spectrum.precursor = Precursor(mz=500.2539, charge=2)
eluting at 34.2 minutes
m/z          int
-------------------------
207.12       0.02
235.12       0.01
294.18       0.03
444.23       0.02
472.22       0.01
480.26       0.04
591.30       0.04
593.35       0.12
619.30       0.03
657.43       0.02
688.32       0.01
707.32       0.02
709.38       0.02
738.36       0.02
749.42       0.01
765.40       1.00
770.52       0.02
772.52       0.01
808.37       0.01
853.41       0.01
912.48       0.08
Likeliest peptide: SFGDLWFK
Confidence: confident
Competing matches: none found
Modified residues: none
Theoretical neutral mass: 998.4862 Da
Explained intensity: 77%
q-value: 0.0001
Order taken from the database: S1-F2, G3-D4, F7-K8
Annotated peaks:
y2: 294.18
GDLW internal: 472.22
y3: 480.26
y4: 593.35
b6-H2O: 688.32
y6: 765.40

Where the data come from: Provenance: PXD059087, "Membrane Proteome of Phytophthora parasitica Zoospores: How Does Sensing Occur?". The sample derives from Phytophthora nicotianae. Conditions of this sample: material: zoospore flagella membrane fraction; time: zoospore stage; medium: V8 liquid medium, then 2% water agar for 7 days, zoospores released in water; extract: membrane-enriched (Mem-PER), SDS-PAGE gel band in-gel tryptic digest. Protease: trypsin. The measurements were made on timsTOF Pro.